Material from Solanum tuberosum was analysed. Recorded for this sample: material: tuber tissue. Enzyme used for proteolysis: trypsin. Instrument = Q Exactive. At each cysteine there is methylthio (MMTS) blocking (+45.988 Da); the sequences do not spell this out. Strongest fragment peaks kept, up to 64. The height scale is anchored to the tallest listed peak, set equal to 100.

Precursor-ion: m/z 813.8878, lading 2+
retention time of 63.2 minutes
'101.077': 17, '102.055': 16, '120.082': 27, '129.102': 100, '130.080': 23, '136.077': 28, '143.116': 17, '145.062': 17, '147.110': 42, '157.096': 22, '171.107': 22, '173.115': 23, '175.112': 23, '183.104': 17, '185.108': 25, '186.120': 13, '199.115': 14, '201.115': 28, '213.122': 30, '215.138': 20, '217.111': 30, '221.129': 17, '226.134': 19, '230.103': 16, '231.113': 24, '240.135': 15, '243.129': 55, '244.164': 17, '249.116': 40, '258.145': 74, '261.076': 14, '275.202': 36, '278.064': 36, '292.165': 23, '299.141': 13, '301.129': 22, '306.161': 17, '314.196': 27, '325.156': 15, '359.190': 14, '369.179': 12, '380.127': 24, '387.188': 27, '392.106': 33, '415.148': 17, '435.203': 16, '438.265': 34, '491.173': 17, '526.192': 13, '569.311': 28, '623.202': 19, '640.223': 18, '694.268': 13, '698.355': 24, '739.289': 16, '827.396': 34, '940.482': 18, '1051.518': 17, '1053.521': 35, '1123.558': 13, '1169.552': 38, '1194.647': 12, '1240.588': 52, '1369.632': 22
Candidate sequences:
* SGLEADNLEEMYKK, probability 0.99
Molecular formula: C69H111N17O26S
Precursor mass error: +0.2 ppm
Matched intensity: 32%
Cleavages seen: 8 of 13
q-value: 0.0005
Organism: Solanum tuberosum
Stretches of unproven order: S1-G2, D6-N7, M11-K14
Peaks accounted for:
* 102.055 = imm(E)
* 129.102 = y1-H2O
* 136.077 = imm(Y)
* 145.062 = b2
* 240.135 = b3-H2O
* 258.145 = b3
* 359.190 = a4
* 369.179 = b4-H2O
* 387.188 = b4
* 569.311 = y4
* 698.355 = y5
* 827.396 = y6
* 940.482 = y7
* 1169.552 = y9
* 1240.588 = y10
* 1369.632 = y11